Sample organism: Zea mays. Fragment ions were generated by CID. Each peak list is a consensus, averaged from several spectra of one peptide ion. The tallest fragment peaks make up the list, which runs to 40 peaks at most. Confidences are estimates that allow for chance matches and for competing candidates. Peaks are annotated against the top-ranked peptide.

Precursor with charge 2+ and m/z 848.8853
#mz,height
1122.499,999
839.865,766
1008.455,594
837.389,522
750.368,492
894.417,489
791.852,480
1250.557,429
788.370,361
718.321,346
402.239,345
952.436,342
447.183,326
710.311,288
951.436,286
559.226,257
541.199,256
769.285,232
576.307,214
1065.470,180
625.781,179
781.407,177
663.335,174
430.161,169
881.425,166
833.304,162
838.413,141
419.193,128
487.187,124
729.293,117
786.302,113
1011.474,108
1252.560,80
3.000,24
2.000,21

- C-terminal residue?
  Arginine [R].

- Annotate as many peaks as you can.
    402.239 y4
  576.307 y6 +SS
  663.335 y7 +S
  750.368 y8 +S
  837.389 y9 +S
  894.417 y10 +G
  951.436 y11 +G
  1008.455 y12 +G
  1065.470 y13 +G
  1122.499 y14 +G
  1250.557 y15 +Q
  625.781 y15^2
  718.321 y17^2 +GQ
  791.852 y18^2 +F
  430.161 b5-NH3
  729.293 b9-NH3
  786.302 b10-NH3
  839.865 p-H2O^2
  952.436 y11 iso1

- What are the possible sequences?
  GGFGQQGGGGGSSSSSGLGR, probability 99%

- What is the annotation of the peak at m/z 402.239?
  The peak at m/z 402.239 is the ion y4, which here means the last 4 residues (GLGR), charge 1+.

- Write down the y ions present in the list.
  y4, y6, y7, y8, y9, y10, y11, y12, y13, y14, y15, y17 and y18.